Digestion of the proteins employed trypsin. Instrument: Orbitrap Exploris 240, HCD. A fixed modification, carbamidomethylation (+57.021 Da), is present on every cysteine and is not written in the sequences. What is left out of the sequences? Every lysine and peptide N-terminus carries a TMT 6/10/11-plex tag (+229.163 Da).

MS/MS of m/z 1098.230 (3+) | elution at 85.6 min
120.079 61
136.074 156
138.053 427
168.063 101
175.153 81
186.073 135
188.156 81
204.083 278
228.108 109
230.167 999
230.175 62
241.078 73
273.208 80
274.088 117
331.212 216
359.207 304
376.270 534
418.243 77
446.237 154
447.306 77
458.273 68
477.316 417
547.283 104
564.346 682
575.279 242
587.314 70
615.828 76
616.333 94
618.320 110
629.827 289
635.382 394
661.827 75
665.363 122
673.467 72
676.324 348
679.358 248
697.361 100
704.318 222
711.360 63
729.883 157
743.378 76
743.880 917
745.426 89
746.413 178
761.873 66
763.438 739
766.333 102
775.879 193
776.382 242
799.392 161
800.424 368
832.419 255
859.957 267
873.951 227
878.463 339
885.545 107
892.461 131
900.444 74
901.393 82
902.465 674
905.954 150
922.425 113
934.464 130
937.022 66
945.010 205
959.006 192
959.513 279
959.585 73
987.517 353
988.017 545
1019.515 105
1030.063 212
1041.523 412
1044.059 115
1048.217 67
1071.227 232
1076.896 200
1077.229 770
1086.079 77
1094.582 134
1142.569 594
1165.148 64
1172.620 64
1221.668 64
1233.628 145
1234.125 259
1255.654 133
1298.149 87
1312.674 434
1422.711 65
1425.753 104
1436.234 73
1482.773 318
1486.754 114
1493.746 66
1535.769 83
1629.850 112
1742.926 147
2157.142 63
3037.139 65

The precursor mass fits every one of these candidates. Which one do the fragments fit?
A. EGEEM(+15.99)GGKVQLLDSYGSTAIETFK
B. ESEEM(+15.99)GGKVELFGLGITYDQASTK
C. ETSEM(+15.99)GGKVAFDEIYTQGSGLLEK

ESEEM(+15.99)GGKVELFGLGITYDQASTK (B). Matched ions (b and y): 2 for A, 26 for B and 5 for C.

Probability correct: 0.99
Ions assigned:
m/z 120.079: Imm-F
m/z 136.074: Imm-Y
m/z 230.167: tag ion
m/z 331.212: a1
m/z 359.207: b1
m/z 376.270: y1
m/z 418.243: a2
m/z 446.237: b2
m/z 477.316: y2
m/z 547.283: a3
m/z 564.346: y3
m/z 575.279: b3
m/z 635.382: y4
m/z 661.827: b8++
m/z 676.324: a4
m/z 704.318: b4
m/z 711.360: b9++
m/z 745.426: y5-H2O
m/z 746.413: y5-NH3
m/z 763.438: y5
m/z 775.879: b10++
m/z 776.382: b10++ isotope
m/z 832.419: b11++
m/z 878.463: y6
m/z 901.393: b7-CH4SO
m/z 905.954: b12++
m/z 934.464: b13++
m/z 1019.515: b15++
m/z 1041.523: y7
m/z 1076.896: precursor-CH4SO+++
m/z 1142.569: y8
m/z 1221.668: y19++
m/z 1255.654: y9
m/z 1312.674: y10
m/z 1425.753: y11
m/z 1482.773: y12
m/z 1486.754: b10-CH4SO
m/z 1629.850: y13
m/z 1742.926: y14